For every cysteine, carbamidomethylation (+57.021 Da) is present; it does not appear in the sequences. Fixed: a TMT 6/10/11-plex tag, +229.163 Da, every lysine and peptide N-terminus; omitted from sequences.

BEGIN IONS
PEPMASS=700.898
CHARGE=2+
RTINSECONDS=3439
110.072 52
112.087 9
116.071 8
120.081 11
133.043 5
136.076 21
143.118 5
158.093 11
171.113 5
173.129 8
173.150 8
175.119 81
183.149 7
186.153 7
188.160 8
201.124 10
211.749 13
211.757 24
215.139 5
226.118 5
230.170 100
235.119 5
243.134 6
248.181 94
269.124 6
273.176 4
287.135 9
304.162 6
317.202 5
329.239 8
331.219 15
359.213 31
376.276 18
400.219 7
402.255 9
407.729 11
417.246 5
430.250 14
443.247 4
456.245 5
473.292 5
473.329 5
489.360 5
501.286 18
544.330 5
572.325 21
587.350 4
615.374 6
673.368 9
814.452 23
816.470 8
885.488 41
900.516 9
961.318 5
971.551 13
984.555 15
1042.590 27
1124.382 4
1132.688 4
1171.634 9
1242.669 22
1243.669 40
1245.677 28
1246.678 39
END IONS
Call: EAAAELAVLER
Chance of being right: 99%
Other candidates: none found
Molecular formula: C58[13C]4H106N15[15N]O20
Matched intensity: 46%
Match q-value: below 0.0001
Organism: Synechococcus elongatus
Neutral mass: 1399.781 Da
Peak annotations: 112.087 is R-NH3 immonium, 158.093 is y1-NH3, 175.119 is y1, 230.170 is cleaved tag, 287.135 is y2-NH3, 304.162 is y2, 331.219 is a1, 359.213 is b1, 400.219 is y3-NH3, 402.255 is a2, 417.246 is y3, 430.250 is b2, 473.292 is a3, 501.286 is b3, 544.330 is a4, 572.325 is b4, 587.350 is y5, 814.452 is b6, 885.488 is b7, 900.516 is y8, 971.551 is y9, 984.555 is b8, 1042.590 is y10

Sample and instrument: Sample from Synechococcus elongatus PCC 7942 = FACHB-805. Sample details: strain: PCC 7942; method: TMT labelling, nanoLC-MS/MS Q Exactive HF-X, HCD DDA; mixed conditions: uninduced, 2 h induced, 4 h induced degron system (3 replicates each). The peptides come from proteins digested with trypsin.